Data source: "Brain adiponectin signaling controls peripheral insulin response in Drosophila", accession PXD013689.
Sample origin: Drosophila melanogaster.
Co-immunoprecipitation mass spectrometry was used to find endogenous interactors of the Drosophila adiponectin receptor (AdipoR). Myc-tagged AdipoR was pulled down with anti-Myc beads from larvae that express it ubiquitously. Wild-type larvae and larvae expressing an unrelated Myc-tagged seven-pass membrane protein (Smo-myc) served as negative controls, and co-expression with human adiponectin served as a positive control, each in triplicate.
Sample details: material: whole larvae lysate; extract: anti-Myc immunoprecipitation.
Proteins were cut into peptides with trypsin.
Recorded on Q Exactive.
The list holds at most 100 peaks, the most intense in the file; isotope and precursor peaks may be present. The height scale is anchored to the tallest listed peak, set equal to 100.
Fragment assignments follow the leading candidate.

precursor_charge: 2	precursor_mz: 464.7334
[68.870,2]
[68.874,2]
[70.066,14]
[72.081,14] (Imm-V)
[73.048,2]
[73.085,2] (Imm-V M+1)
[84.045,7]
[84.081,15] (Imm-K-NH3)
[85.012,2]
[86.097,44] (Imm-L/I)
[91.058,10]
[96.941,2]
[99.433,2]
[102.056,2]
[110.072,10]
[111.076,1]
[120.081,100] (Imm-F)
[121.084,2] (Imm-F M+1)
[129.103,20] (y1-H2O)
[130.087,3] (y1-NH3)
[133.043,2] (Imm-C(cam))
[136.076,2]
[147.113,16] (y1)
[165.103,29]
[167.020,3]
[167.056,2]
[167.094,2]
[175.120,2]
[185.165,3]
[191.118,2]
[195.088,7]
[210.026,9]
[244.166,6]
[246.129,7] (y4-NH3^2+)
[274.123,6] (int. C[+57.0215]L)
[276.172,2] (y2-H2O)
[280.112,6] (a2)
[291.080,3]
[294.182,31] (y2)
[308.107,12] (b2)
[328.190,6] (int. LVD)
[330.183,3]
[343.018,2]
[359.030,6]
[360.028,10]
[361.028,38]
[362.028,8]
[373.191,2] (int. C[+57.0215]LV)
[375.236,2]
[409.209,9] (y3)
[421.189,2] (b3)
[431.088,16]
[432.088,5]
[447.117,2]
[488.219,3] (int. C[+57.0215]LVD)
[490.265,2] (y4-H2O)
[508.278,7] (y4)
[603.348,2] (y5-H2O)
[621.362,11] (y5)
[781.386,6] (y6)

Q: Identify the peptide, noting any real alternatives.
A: FC[+57.0215]LVDFK (0.99)

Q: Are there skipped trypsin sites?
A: Missed sites: 0.